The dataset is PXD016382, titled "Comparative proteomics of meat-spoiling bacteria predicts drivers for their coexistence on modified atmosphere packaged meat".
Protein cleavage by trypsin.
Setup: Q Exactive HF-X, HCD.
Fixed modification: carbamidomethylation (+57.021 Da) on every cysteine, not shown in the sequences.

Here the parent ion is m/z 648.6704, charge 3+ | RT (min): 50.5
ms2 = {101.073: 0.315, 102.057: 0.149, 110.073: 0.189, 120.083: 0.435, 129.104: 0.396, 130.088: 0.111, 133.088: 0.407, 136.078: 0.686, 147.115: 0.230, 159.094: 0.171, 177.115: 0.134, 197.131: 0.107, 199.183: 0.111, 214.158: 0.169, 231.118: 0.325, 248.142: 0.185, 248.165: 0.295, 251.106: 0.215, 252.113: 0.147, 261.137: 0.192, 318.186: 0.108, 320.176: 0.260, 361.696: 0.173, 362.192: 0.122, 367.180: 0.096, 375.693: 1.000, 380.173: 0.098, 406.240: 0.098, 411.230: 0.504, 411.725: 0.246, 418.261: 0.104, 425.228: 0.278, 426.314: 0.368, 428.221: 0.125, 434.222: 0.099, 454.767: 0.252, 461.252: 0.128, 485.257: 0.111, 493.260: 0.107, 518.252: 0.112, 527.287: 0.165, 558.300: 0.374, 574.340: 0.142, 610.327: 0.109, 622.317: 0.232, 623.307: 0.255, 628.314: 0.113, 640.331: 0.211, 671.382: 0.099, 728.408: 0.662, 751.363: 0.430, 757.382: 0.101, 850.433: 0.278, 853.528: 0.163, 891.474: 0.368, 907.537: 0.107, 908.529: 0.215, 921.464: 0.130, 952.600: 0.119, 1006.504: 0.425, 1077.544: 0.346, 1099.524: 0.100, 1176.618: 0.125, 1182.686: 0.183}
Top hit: QFLNHQVAN[Deamidated]YGLFYTK
Confidence in the match: 0.99
Lower-ranked matches: none close
Modified residues: deamidation on N9 | Elemental formula: C92H130N22O25 | Calculated monoisotopic mass: 1942.9577 Da | Share of listed intensity explained: 62% | Bond coverage: 11 of 15 | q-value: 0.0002 | Residues the ladder does not order: Q1-H5
Annotated peaks: {"a1": 101.073, "imm H": 110.073, "imm F": 120.083, "y1-18": 129.104, "y1-17": 130.088, "imm Y": 136.078, "y1": 147.115, "a2": 248.142, "y2": 248.165, "int(NH)": 252.113, "int(GLF)": 318.186, "b6-18(2+)": 375.693, "int(NHQ)": 380.173, "y3": 411.230, "b7-18(2+)": 425.228, "b4-18": 485.257, "int(LNHQ)": 493.260, "y4": 558.300, "b5-18": 622.317, "b5-17": 623.307, "b5": 640.331, "y5": 671.382, "y6": 728.408, "b6-17": 751.363, "b7-17": 850.433, "y7": 891.474, "b8-17": 921.464, "y8": 1006.504, "y9": 1077.544, "y10": 1176.618}